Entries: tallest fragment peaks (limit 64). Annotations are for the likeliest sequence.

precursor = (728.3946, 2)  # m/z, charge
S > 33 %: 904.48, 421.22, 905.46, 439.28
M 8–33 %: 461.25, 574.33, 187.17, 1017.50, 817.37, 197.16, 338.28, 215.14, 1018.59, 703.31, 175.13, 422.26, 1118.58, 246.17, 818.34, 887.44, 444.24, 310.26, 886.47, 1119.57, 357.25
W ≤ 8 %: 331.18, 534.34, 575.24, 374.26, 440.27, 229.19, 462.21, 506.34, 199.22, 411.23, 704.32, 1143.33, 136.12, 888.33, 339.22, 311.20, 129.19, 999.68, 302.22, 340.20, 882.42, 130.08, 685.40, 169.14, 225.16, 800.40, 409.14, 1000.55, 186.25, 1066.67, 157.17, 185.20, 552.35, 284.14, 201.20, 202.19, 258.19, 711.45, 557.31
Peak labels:
mz,ion
175.13,y1
246.17,y2
374.26,y3
461.25,y4
574.33,y5
703.31,y6
817.37,y7
904.48,y8
1017.50,y9
1118.58,y10
225.16,b2
338.28,b3
439.28,b4
552.35,b5
882.42,b8
157.17,y1-H2O
229.19,y2-NH3
357.25,y3-NH3
444.24,y4-NH3
557.31,y5-NH3
685.40,y6-H2O
800.40,y7-NH3
886.47,y8-H2O
887.44,y8-NH3
421.22,b4-H2O
534.34,b5-H2O
197.16,a2
310.26,a3
411.23,a4
440.27,b4 iso1
462.21,y4 iso1
575.24,y5 iso1
704.32,y6 iso1
818.34,y7 iso1
888.33,y8-NH3 iso1
905.46,y8 iso1
1018.59,y9 iso1
1119.57,y10 iso1
Assignment: [Ammonia-loss]-QLLTLSNELSQAR
Est. probability: 0.99
Competing matches: none
Mods: ammonia loss on the N-terminus
Calculated monoisotopic mass: 1454.7729 Da
Precursor error: +1.2 ppm
Cleavages seen: 11 of 12
Source protein: Ezrin (Ezr, P26040)
Location: 530-542
Organism: Mus musculus
Neutral mass: 1454.775 Da

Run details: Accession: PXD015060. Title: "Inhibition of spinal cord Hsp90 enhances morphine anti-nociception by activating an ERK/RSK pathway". This sample is of Mus musculus origin. Sample conditions: material: spinal cord lysate; extract: SDS-PAGE gel slice, in-gel trypsin digest. The experiment used Orbitrap Fusion Lumos as its mass spectrometer. Fragment masses are of low resolution, good to about 0.5 m/z.